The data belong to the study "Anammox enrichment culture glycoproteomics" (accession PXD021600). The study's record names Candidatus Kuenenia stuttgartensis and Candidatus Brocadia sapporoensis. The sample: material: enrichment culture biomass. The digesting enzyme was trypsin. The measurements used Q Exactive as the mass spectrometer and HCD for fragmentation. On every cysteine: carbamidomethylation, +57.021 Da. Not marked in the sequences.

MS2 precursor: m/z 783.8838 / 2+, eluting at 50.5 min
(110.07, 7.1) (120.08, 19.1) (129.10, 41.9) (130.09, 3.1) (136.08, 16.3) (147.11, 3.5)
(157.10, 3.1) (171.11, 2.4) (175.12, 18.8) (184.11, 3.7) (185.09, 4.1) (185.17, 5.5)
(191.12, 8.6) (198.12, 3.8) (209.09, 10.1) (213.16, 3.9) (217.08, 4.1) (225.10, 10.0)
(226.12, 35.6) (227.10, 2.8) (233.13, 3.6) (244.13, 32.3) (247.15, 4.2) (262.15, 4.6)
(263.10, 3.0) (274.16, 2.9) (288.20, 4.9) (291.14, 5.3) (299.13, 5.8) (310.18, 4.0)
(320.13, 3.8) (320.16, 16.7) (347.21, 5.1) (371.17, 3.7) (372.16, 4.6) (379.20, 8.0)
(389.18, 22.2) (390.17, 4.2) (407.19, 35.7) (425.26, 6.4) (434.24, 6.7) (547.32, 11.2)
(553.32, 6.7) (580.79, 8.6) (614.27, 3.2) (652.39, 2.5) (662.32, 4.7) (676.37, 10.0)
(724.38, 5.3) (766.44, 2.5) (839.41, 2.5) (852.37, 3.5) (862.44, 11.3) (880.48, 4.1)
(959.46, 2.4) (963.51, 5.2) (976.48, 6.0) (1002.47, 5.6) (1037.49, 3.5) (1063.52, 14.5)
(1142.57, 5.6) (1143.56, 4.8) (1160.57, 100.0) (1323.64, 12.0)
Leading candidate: DKYPSNWELSTAR
Reliability: 99%
Molecular formula: C69H103N19O23
Precursor error: +3.6 ppm
Matched intensity: 61%
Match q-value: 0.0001
Protein: Flagellar motor rotation protein MotB (motB, Q1PWX8)
Protein positions: 149-161
Protein's organism: Kuenenia stuttgartiensis
Observed mass: 1565.753 Da
Labelled peaks: imm. Y (136.08), int. PS-CO (157.10), y1 (175.12), int. PS (185.09), b2-H2O (226.12), b2-NH3 (227.10), b2 (244.13), int. PSN (299.13), y3 (347.21), a3 (379.20), b3-H2O (389.18), b3-NH3 (390.17), b3 (407.19), y4 (434.24), y5 (547.32), y10++ (580.79), y11++ (662.32), y6 (676.37), y7 (862.44), y8-NH3 (959.46), y9 (1063.52), y10-H2O (1142.57), y10-NH3 (1143.56), y10 (1160.57), y11 (1323.64)